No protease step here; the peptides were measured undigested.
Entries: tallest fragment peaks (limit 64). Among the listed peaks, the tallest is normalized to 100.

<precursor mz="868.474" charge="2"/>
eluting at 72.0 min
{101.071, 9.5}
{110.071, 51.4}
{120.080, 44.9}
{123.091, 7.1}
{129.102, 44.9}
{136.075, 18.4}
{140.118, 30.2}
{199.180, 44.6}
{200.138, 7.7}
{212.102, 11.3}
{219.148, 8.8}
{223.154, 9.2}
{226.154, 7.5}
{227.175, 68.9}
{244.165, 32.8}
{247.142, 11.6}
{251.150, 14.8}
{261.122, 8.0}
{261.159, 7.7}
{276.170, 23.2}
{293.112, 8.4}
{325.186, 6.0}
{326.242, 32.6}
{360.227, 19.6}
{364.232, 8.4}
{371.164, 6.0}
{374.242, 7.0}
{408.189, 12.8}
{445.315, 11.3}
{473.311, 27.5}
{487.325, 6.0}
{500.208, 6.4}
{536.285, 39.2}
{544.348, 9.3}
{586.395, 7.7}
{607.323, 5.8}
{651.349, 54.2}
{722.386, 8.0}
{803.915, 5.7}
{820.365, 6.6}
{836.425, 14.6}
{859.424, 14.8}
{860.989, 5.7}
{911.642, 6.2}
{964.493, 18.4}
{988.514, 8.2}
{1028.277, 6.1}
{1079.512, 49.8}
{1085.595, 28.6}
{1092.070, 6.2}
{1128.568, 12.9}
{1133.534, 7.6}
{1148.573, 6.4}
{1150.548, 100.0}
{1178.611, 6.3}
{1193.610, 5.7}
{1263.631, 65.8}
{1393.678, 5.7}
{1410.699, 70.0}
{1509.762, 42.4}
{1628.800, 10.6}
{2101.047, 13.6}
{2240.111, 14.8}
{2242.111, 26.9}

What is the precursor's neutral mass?
Evaluating 2 × (m/z − 1.00728) gives 1734.933 Da.

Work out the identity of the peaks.
101.071 Q immonium, 120.080 F immonium, 136.075 Y immonium, 199.180 a2, 219.148 internal-VF-CO, 226.154 y2-H2O, 227.175 b2, 244.165 y2, 247.142 internal-VF, 261.122 internal-PY, 261.159 internal-FL, 276.170 internal-FK, 326.242 b3, 360.227 internal-IVF, 408.189 internal-PYF, 445.315 a4, 473.311 b4, 536.285 y4-H2O, 586.395 b5, 651.349 y5, 722.386 y6, 836.425 y7, 964.493 y8, 1079.512 y9, 1085.595 b10, 1150.548 y10, 1263.631 y11, 1393.678 y12-NH3, 1410.699 y12, 1509.762 y13

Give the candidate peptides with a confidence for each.
LIVFLADQNAPYFKP, 99%

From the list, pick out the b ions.
b2, b3, b4, b5 and b10.